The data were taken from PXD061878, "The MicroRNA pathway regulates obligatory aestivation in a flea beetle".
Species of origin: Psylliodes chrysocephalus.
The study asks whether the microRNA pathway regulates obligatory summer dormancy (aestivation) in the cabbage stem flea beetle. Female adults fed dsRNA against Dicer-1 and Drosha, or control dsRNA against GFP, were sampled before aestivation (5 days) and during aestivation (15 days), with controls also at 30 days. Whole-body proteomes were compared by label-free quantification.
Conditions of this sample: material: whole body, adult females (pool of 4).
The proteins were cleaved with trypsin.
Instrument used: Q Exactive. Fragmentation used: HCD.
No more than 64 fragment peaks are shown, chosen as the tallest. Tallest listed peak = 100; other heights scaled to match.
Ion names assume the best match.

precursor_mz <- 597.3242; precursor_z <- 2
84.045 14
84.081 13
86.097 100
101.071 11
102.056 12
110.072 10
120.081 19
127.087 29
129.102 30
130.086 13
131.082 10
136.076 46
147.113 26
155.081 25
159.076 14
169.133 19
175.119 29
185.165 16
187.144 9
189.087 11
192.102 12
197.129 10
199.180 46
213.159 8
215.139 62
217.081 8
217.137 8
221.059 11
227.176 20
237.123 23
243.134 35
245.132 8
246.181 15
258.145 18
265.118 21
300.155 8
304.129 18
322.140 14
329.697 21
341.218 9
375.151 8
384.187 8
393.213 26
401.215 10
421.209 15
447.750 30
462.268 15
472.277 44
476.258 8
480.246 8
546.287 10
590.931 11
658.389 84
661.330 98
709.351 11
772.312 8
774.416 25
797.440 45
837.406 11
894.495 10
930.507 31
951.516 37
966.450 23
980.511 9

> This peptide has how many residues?
Peptide length = 11 residues.

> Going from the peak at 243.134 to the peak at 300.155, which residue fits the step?
The distance between the peaks is 57.021, which fits the residue mass of glycine (G), 57.021.

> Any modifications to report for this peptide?
No, there is none to report.

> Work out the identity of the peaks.
147.113 -> y1 +K; 246.181 -> y2 +V; 472.277 -> y4 +PE; 797.440 -> y7 +PLD; 894.495 -> y8 +P; 447.750 -> y8^2; 951.516 -> y9 +G; 476.258 -> y9^2; 243.134 -> b2 +LE; 300.155 -> b3 +G; 129.102 -> y1-H2O; 130.086 -> y1-NH3; 215.139 -> a2; 84.045 -> immonium E-H2O; 84.081 -> immonium K-NH3; 86.097 -> immonium L/I; 102.056 -> immonium E

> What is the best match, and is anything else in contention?
  LEGPPLDPEVK - 0.99

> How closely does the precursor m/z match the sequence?
Computed m/z 597.3243, giving -0.1 ppm error.

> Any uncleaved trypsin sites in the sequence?
It has none.